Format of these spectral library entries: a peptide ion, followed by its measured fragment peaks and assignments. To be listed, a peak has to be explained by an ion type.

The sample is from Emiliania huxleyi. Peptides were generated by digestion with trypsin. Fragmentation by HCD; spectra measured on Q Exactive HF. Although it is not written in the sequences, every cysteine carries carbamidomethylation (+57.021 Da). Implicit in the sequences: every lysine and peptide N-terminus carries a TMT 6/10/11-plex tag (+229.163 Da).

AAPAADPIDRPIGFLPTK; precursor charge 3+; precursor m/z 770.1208
230.170	100 tag ion
301.208	44 b1
376.276	38 y1
372.245	34 b2
574.377	23 y3
726.399	21 b6
273.213	18 a1
791.980	17 y12++
344.250	13 a2
183.150	12 internal PI-CO
629.402	10 y9++
120.081	8 imm F
611.371	6 b5
355.162	6 internal PAAD
540.334	6 b4
211.144	5 internal PI
169.097	5 internal AP
240.135	4 internal APA
687.461	4 y4
1101.690	4 y8
482.273	4 internal PIDR
477.324	4 y2
141.102	4 internal AP-CO
326.171	4 internal DPI
891.550	3 y6
P(correct): 99%

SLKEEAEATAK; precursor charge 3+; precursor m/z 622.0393
230.170	100 tag ion
376.276	34 y1
523.319	26 b5++
447.313	23 y2
458.797	19 b4++
619.398	19 y4
317.203	18 b1
548.361	17 y3
558.836	9 b6++
430.287	9 b2
658.877	9 b8++
394.276	7 b3++
819.479	7 y6
289.208	6 a1
700.395	6 b9-H2O++
948.520	5 y7
402.292	5 a2
616.370	5 p-H2O+++ M+1
748.439	4 y5
616.035	3 p-H2O+++
1077.563	3 y8
709.401	3 b9++
774.457	3 y10++
930.511	3 y7-H2O
173.093	3 internal AT
730.431	1 y5-H2O
P(correct): 99%

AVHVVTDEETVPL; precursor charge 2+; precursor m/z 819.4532
229.155	100 y2
537.335	68 b3
230.171	50 tag ion
400.276	40 b2
636.403	28 b4
476.277	27 b7++
301.207	27 b1
409.758	19 b6-H2O++
110.072	19 imm H
217.082	11 internal TD
509.340	11 a3
735.473	10 b5
540.799	10 b8++
372.281	7 a2
467.271	7 b7-H2O++
245.077	7 internal DE
273.213	7 a1
418.763	6 b6++
241.082	6 internal EE-H2O
608.409	6 a4
346.125	4 internal TDE
646.838	4 b10-H2O++
298.140	3 internal VTD-H2O
951.546	3 b7
259.093	3 internal EE
201.124	3 internal VT
237.135	3 internal VH
316.151	3 internal VTD
199.072	3 internal TD-H2O
P(correct): 99%

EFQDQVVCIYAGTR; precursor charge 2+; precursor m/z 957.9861
230.171	100 tag ion
359.213	55 b1
331.218	36 a1
749.367	22 b4
175.119	20 y1
506.282	18 b2
877.427	18 b5
158.093	15 y1-NH3
634.340	12 b3
246.127	12 internal CI-CO
120.081	11 imm F
976.497	11 b6
478.287	10 a2
244.093	8 internal QD
840.404	8 y7
136.076	7 imm Y
939.472	6 y8
1166.598	6 y10
274.122	5 internal CI
404.226	5 y4
567.289	5 y5
606.346	5 a3
550.263	4 y5-NH3
316.162	4 y3-NH3
133.043	4 imm C(cam)
1075.559	4 b7
276.134	4 internal FQ
849.430	2 a5
333.189	2 y3
437.186	2 internal CIY
1038.539	2 y9
P(correct): 99%

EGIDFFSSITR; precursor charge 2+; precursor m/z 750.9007
230.171	100 tag ion
120.081	68 imm F
644.346	43 b4
175.119	43 y1
331.218	24 a1
857.452	21 y7
416.235	20 b2
359.213	17 b1
158.093	15 y1-NH3
791.414	14 b5
259.140	9 y2-NH3
501.324	9 a3
529.319	9 b3
102.055	7 imm E
938.482	6 b6
276.167	5 y2
1094.537	4 b8-H2O
476.284	4 y4
P(correct): 99%